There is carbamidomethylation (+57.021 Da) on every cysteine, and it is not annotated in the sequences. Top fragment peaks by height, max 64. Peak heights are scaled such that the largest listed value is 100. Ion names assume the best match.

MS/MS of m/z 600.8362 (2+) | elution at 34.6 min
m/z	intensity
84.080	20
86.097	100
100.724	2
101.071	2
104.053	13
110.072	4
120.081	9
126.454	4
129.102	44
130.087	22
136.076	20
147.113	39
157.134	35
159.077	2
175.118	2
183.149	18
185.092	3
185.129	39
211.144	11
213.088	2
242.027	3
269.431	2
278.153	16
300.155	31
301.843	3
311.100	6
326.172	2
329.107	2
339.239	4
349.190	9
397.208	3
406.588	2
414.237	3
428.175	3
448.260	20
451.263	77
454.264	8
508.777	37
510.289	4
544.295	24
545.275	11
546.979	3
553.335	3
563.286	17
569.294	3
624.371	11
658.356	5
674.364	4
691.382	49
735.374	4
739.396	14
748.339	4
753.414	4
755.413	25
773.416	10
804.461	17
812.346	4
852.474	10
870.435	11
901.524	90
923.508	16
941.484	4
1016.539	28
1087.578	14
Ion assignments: 147.11 (y1), 278.15 (y2), 349.19 (y3), 448.26 (y4), 563.29 (y5), 691.38 (y6), 804.46 (y7), 901.52 (y8), 451.26 (y8^2), 1016.54 (y9), 508.78 (y9^2), 1087.58 (y10), 544.30 (y10^2), 185.13 (b2), 300.16 (b3), 397.21 (b4), 510.29 (b5), 753.41 (b7), 852.47 (b8), 923.51 (b9), 129.10 (y1-H2O), 130.09 (y1-NH3), 545.28 (y5-H2O), 157.13 (a2), 183.15 (int(PI-CO)), 185.09 (int(DP-CO)), 211.14 (int(PI)), 213.09 (int(DP)), 326.17 (int(DPI)), 339.24 (int(PIK)), 414.24 (int(KDVA)), 454.26 (int(DPIK)), 553.34 (int(PIKDV)), 624.37 (int(PIKDVA)), 84.08 (K-NH3 immonium), 86.10 (L/I immonium), 104.05 (M immonium)
Proposed sequence: IADPIKDVAMK
Est. probability: 99%
Modified residues: none
Theoretical neutral mass: 1199.6584 Da
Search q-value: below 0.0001
Protein match: Protein BZZ1 (SMACR_03228, A0A8S8ZU97)
Taxon: Sordaria macrospora

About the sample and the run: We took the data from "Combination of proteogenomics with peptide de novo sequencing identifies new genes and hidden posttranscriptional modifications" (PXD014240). The sample was sourced from Sordaria macrospora. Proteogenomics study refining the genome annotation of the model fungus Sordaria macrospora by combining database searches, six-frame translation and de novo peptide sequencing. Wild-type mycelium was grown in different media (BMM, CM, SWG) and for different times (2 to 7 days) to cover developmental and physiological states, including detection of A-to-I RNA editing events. Sample conditions: strain: R19027 (wild type); genotype: wild type; genome: PRJNA391581; material: mycelium; time: 7 days; medium: BMM liquid medium; method: trypsin digestion, pH 8. Proteolysis was carried out with trypsin.